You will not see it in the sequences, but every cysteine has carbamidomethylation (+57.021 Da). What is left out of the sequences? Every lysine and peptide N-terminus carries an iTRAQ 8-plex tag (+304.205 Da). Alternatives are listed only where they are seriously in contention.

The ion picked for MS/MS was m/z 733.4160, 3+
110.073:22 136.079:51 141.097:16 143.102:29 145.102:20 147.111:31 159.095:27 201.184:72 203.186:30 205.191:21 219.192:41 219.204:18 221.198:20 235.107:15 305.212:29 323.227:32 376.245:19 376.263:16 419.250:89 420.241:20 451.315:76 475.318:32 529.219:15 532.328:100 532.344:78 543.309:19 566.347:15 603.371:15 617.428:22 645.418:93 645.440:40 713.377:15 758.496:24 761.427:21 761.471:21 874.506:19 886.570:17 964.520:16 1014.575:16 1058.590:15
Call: AVQTGLGTAAVIVM[+15.9949]DK, 0.90
Molecular formula: C82[13C]14H168N24[15N]2O29S | Monoisotopic mass: 2197.2602 Da | Intensity explained: 18% | Backbone bonds with an ion: 7 of 15 | Protein match: NADH dehydrogenase [ubiquinone] flavoprotein 1, mitochondrial (DS421_19g659390, A0A6B9VDM5) | Location: 364-379 | Organism: Arachis hypogaea | Precursor neutral mass: 2197.226 Da
Annotated peaks: 451.315: y1, 566.347: y2, 713.377: y3, 376.245: b1, 475.318: b2, 603.371: b3, 761.427: b5, 1014.575: b8-H2O, 305.212: tag ion

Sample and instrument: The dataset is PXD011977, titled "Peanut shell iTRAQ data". The sample was sourced from Arachis hypogaea. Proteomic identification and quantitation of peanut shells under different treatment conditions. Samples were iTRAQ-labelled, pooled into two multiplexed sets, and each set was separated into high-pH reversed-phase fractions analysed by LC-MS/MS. Sample details: run type: fraction series; material: shell; extract: high-pH reversed-phase peptide fraction; itraq channels: mixed treatment conditions. The protein sample was treated with trypsin for digestion. Data were collected on TripleTOF 5600.